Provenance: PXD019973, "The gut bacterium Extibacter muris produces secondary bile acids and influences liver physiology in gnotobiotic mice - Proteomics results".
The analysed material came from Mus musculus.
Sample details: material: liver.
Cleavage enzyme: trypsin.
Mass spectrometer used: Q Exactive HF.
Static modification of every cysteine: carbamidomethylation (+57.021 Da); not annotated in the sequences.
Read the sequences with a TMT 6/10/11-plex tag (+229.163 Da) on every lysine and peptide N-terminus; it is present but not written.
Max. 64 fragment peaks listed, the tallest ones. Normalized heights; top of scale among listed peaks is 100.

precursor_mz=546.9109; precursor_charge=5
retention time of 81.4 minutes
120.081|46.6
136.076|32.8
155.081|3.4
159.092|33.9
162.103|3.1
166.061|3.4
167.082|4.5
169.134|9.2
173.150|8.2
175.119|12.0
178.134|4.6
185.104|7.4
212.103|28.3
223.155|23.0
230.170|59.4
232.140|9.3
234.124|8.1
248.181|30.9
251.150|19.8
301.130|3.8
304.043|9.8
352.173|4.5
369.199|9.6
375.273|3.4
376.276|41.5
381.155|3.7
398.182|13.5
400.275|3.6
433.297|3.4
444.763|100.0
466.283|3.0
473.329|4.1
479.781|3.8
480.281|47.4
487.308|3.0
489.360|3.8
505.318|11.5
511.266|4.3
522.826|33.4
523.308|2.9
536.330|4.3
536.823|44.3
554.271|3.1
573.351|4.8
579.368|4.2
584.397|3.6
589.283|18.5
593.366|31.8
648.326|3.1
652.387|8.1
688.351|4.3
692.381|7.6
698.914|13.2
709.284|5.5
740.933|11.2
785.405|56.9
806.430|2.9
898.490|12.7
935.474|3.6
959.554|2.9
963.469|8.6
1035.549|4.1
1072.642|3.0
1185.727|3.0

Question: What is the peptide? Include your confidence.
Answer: GKEN[+0.9840]ALLPNWLHLPVGYHGR
Estimated confidence: very likely, 95%
Alternative assignments: none

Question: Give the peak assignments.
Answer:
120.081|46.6 unknown
136.076|32.8 immonium Y
155.081|3.4 unknown
159.092|33.9 immonium W
162.103|3.1 unknown
166.061|3.4 unknown
167.082|4.5 unknown
169.134|9.2 unknown
173.150|8.2 unknown
175.119|12.0 y1
178.134|4.6 unknown
185.104|7.4 y3^2
212.103|28.3 PN internal
223.155|23.0 LH-28 internal
230.170|59.4 whole tag
232.140|9.3 y2
234.124|8.1 unknown
248.181|30.9 unknown
251.150|19.8 LH internal
301.130|3.8 NW internal
304.043|9.8 unknown
352.173|4.5 y3-17
369.199|9.6 y3
375.273|3.4 unknown
376.276|41.5 unknown
381.155|3.7 unknown
398.182|13.5 PNW internal
400.275|3.6 unknown
433.297|3.4 unknown
444.763|100.0 b4^2
466.283|3.0 unknown
473.329|4.1 unknown
479.781|3.8 unknown
480.281|47.4 b5^2
487.308|3.0 KE internal
489.360|3.8 unknown
505.318|11.5 unknown
511.266|4.3 LPNW internal
522.826|33.4 unknown
523.308|2.9 unknown
536.330|4.3 unknown
536.823|44.3 b6^2
554.271|3.1 PVGYH internal
573.351|4.8 unknown
579.368|4.2 unknown
584.397|3.6 unknown
589.283|18.5 y5
593.366|31.8 b7^2
648.326|3.1 PNWLH internal
652.387|8.1 unknown
688.351|4.3 y6
692.381|7.6 unknown
698.914|13.2 b9^2
709.284|5.5 unknown
740.933|11.2 unknown
785.405|56.9 y7
806.430|2.9 unknown
898.490|12.7 y8
935.474|3.6 unknown
959.554|2.9 b5
963.469|8.6 unknown
1035.549|4.1 y9
1072.642|3.0 b6
1185.727|3.0 b7